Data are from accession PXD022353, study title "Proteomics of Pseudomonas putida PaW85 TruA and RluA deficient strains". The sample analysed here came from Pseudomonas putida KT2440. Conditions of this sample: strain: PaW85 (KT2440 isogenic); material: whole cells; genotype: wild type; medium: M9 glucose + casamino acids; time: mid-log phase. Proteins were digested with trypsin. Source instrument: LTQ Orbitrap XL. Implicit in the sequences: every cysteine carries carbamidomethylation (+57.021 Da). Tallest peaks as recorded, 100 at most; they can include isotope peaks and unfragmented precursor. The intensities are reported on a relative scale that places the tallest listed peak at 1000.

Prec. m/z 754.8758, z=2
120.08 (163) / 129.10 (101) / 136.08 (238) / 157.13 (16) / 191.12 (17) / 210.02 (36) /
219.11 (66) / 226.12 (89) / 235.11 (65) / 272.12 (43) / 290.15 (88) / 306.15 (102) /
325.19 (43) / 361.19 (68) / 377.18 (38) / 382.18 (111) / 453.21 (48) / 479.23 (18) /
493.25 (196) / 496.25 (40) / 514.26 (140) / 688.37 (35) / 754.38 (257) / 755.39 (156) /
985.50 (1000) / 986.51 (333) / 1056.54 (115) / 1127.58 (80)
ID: FAYAAPAENLTQGR
Confidence in the match: 0.90
Elemental formula: C67H101N19O21; Calculated mass: 1507.7419 Da; Error: -3.2 ppm; Explained intensity: 68%; Cleavages seen: 5 of 13; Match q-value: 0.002; Species: Pseudomonas putida; Precursor neutral mass: 1507.737 Da
Fragment assignments: immonium F (120.08), immonium Y (136.08), a2 (191.12), b2 (219.11), AY internal (235.11), AYAA internal (377.18), b3 (382.18), b4 (453.21), y9++ (493.25), y6 (688.37), y9 (985.50), y9 iso1 (986.51), y10 (1056.54), y11 (1127.58)